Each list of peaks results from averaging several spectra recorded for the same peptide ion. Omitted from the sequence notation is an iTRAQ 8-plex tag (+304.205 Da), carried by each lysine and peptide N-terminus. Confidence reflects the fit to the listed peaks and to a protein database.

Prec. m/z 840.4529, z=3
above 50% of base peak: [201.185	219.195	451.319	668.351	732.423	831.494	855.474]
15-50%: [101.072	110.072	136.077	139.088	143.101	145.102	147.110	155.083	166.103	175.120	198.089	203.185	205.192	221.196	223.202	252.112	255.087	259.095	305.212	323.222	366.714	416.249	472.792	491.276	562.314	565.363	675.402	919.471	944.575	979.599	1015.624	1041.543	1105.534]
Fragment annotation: 175.120 y(1) +R | 919.471 y(8) | 1105.534 y(10) +GE | 491.276 b(2) +GE | 562.314 b(3) +A | 675.402 b(4) +I | 732.423 b(5) +G | 831.494 b(6) +V | 944.575 b(7) +I | 1015.624 b(8) +A | 855.474 y(8)-CH4SO | 1041.543 y(10)-CH4SO | 101.072 immonium Q | 305.212 cleaved tag
Likeliest peptide: GEAIGVIAAQSIGEPGTQLTM[+15.9949]R
Match probability: 90%
Theoretical neutral mass: 2518.3368 Da
Matched intensity: 42%
Backbone bonds with an ion: 10 of 21
Order not shown by the fragments: G1-E2, A9-I12, G13-E14, P15-M21

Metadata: Organism: Escherichia coli. The spectra were recorded with HCD fragmentation.